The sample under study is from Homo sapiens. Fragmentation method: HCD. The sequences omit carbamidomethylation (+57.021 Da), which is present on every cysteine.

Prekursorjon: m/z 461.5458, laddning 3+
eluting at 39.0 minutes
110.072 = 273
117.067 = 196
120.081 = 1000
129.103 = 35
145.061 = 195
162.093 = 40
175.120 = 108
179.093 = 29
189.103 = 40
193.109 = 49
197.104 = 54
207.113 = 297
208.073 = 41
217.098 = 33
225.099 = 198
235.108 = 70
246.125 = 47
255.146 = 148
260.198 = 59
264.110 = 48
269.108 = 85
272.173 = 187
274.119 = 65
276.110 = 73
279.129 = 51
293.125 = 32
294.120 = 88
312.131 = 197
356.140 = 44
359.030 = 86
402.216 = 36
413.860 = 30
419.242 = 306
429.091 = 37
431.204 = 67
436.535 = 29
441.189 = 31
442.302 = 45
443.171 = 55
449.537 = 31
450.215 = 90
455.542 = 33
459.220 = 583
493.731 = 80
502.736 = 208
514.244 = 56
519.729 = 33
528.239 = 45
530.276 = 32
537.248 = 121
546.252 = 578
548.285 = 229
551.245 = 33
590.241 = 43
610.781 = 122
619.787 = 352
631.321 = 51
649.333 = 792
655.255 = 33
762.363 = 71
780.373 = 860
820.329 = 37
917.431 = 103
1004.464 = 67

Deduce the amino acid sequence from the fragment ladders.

A precursor at m/z 461.5458 with charge 3+ means a neutral mass of 1381.616 Da.

y ions, from the C-terminus, starting at water plus a proton (19.018):
y1 175.120: +156.102 = R
y2 272.173: +97.053 = P
y3 419.242: +147.069 = F
y4 548.285: +129.043 = E
y5 649.333: +101.048 = T
y6 780.373: +131.040 = M
y7 917.431: +137.058 = H
y8 1004.464: +87.033 = S
Intact peptide (MH+) less the final y ion: 378.16 = residues left unassigned

Reading, N- to C-terminus: (378.16 Da)SHMTEFPR (unresolved stretches are given as masses).

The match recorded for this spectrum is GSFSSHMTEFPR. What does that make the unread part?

378.16 Da is GSFS, whose residues add up to 378.154.
The peptide's calculated mass is 1381.608 Da.

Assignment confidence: 99%
Marked peaks:
- 175.120: y1+
- 272.173: y2+
- 419.242: y3+
- 548.285: y4+
- 649.333: y5+
- 780.373: y6+
- 917.431: y7+
- 459.220: y7++
- 1004.464: y8+
- 502.736: y8++
- 546.252: y9++
- 619.787: y10++
- 145.061: b2+
- 255.146: y2-NH3+
- 402.216: y3-NH3+
- 530.276: y4-H2O+
- 631.321: y5-H2O+
- 762.363: y6-H2O+
- 450.215: y7-H2O++
- 493.731: y8-H2O++
- 537.248: y9-H2O++
- 610.781: y10-H2O++
- 274.119: b3-H2O+
- 293.125: b6-H2O++
- 117.067: a2+
- 455.542: prec-H2O+++
- 197.104: internal-SH-CO
- 207.113: internal-SF-CO
- 217.098: internal-SF-H2O
- 225.099: internal-SH
- 235.108: internal-SF
- 269.108: internal-HM
- 294.120: internal-SSH-H2O
- 312.131: internal-SSH
- 356.140: internal-SHM
- 443.171: internal-SSHM
- 110.072: H immonium
- 120.081: F immonium